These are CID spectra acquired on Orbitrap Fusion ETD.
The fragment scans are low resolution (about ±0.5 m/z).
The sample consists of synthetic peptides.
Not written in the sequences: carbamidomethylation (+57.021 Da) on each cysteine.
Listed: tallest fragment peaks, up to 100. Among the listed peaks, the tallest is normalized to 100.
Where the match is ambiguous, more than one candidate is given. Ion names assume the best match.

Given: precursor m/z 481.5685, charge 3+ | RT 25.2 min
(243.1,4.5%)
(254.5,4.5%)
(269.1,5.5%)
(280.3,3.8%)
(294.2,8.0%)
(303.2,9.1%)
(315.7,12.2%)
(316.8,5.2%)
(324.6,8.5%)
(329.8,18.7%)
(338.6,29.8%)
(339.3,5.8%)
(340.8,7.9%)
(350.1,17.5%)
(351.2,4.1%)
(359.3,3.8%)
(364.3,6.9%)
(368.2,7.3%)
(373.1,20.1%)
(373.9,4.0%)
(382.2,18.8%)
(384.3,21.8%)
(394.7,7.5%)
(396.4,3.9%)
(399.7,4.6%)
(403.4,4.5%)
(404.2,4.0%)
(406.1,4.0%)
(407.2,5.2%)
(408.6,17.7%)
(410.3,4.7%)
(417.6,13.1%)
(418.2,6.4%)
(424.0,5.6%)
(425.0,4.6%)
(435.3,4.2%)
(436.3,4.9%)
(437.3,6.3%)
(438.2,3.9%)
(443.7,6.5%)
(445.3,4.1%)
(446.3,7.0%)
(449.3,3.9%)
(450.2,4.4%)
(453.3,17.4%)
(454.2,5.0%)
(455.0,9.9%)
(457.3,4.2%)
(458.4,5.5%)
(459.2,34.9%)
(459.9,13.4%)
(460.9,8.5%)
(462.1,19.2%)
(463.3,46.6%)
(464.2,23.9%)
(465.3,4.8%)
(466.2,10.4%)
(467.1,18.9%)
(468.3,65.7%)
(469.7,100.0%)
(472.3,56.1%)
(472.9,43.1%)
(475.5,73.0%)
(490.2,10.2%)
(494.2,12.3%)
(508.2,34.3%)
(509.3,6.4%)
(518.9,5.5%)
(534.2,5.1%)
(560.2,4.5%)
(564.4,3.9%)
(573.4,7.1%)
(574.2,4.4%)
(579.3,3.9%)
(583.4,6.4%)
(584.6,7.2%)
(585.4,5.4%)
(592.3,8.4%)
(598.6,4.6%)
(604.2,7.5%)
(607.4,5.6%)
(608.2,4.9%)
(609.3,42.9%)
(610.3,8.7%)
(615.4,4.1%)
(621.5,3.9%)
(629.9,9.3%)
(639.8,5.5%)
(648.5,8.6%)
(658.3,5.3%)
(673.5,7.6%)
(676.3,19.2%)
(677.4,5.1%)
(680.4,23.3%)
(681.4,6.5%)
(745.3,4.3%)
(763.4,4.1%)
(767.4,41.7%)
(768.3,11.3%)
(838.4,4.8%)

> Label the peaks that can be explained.
303.2 b6++, 329.8 b7-H2O++, 338.6 b7++, 350.1 b3, 351.2 b3 13C, 382.2 b8++, 384.3 y7++, 408.6 b9-H2O++, 417.6 b9++, 466.2 b10-H2O++, 468.3 y9++, 490.2 b5-H2O, 494.2 y4, 508.2 b5, 509.3 b5 13C, 592.3 b12++ or y5-NH3, 609.3 y5, 610.3 y5 13C, 676.3 b7, 677.4 b7 13C, 680.4 y6, 681.4 y6 13C, 763.4 b8, 767.4 y7, 768.3 y7 13C, 838.4 y8

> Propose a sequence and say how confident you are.
PDHGTPASADSFIK - high

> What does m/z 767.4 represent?
mz=767.4; ion=y7; description=the last 7 residues (SADSFIK), charge 1+